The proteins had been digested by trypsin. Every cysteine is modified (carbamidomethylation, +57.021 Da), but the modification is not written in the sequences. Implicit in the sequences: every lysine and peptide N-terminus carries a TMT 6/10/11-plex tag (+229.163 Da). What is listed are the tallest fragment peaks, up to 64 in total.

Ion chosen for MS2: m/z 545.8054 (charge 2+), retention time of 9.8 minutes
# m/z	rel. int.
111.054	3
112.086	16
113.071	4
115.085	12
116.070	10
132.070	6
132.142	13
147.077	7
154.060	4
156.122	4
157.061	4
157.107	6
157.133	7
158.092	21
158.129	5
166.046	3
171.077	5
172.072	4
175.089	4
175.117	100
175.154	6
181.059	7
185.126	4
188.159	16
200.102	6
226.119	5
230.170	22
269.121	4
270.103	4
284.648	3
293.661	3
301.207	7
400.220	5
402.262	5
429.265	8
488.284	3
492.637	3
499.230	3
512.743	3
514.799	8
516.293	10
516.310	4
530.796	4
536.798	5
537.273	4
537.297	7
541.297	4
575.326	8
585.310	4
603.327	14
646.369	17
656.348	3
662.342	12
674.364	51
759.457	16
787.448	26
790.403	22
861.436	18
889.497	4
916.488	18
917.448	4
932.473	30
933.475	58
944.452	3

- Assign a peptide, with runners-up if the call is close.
  1. AQSSAIER 99%

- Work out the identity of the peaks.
  112.086  Imm-R-NH3
157.107  y1-H2O
157.133  internal-AI-CO
158.092  y1-NH3
175.117  y1
185.126  internal-AI
230.170  tag ion
301.207  b1
400.220  y3-NH3
429.265  b2
488.284  y4
516.293  b3
536.798  prec-H2O++
537.297  prec-NH3++
585.310  b4-H2O
603.327  b4
646.369  a5
656.348  b5-H2O
662.342  y6
674.364  b5
759.457  a6
787.448  b6
790.403  y7
916.488  b7

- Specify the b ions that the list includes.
  b1, b2, b3, b4, b5, b6 and b7.